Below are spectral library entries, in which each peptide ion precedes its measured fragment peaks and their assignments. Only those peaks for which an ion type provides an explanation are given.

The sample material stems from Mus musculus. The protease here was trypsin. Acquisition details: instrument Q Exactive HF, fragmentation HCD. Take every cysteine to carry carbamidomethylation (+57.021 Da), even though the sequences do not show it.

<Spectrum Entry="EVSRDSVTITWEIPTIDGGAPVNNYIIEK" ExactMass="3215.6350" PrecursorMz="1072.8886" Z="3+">
<msms>
  <ion x="1089.588" intensity="100.0" assignment="y9"/>
  <ion x="1516.766" intensity="78.6" assignment="b13"/>
  <ion x="1403.681" intensity="66.0" assignment="b12"/>
  <ion x="1700.884" intensity="58.2" assignment="y16"/>
  <ion x="987.510" intensity="40.4" assignment="b9"/>
  <ion x="1389.700" intensity="36.8" assignment="y13"/>
  <ion x="1088.556" intensity="33.1" assignment="b10"/>
  <ion x="427.218" intensity="21.0" assignment="int(PTID)"/>
  <ion x="417.176" intensity="16.7" assignment="int(TWE)"/>
  <ion x="850.947" intensity="16.1" assignment="y16(2+)"/>
  <ion x="1070.547" intensity="15.8" assignment="b10-H2O"/>
  <ion x="893.469" intensity="14.7" assignment="y7"/>
  <ion x="1488.774" intensity="14.6" assignment="a13"/>
  <ion x="773.380" intensity="14.5" assignment="b7"/>
  <ion x="288.134" intensity="14.4" assignment="int(TW)"/>
  <ion x="1217.652" intensity="12.6" assignment="y11"/>
  <ion x="389.240" intensity="11.4" assignment="y3"/>
  <ion x="316.128" intensity="11.0" assignment="int(WE)"/>
  <ion x="874.425" intensity="10.4" assignment="b8"/>
  <ion x="545.297" intensity="10.2" assignment="y9(2+)"/>
  <ion x="628.818" intensity="10.0" assignment="b11-H2O(2+)"/>
  <ion x="1683.864" intensity="9.6" assignment="y16-NH3"/>
  <ion x="959.512" intensity="8.0" assignment="a9"/>
  <ion x="1160.631" intensity="8.0" assignment="y10"/>
  <ion x="588.281" intensity="7.0" assignment="int(PVNNY)"/>
  <ion x="276.155" intensity="6.8" assignment="y2"/>
  <ion x="535.775" intensity="6.5" assignment="b10-H2O(2+)"/>
</msms>
</Spectrum>
How sure: 99%